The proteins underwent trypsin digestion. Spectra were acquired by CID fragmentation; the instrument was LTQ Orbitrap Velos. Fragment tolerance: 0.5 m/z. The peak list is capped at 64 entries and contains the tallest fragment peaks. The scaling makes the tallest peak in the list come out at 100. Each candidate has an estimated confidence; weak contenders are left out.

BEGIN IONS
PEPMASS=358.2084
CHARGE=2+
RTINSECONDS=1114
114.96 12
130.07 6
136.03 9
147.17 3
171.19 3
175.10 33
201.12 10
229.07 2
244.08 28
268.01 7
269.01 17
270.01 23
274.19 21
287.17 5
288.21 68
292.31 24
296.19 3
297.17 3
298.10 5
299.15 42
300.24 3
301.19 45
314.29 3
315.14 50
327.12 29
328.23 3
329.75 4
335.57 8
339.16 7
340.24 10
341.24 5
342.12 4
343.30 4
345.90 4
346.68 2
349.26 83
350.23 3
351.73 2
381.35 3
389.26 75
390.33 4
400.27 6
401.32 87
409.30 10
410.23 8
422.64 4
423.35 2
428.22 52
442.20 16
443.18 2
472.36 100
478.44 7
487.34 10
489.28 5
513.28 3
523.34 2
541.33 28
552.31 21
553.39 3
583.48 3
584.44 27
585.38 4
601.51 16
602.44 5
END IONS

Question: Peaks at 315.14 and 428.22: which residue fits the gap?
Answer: A gap of 113.08 fits leucine or isoleucine (L/I), residue mass 113.08.

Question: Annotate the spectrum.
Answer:
* 175.10 = y1 +R
* 288.21 = y2 +I
* 401.32 = y3 +L
* 472.36 = y4 +A
* 601.51 = y5 +E
* 301.19 = y5^2+
* 114.96 = b2 +GG
* 244.08 = b3 +E
* 315.14 = b4 +A
* 428.22 = b5 +L
* 541.33 = b6 +I
* 523.34 = b6-H2O
* 287.17 = a4
* 400.27 = a5
* 513.28 = a6
* 349.26 = p-H2O^2+
* 602.44 = y5 isotope

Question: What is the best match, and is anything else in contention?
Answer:
  GGEALIR (confidence 0.99)

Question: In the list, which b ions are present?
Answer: b2, b3, b4, b5 and b6.

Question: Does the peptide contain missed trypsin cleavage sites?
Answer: None present.

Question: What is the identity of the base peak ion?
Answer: The peak at m/z 472.36 belongs to y4, i.e. the last 4 residues (ALIR), charge 1+.

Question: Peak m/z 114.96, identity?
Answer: The ion b2 accounts for m/z 114.96: the first 2 residues (GG), charge 1+.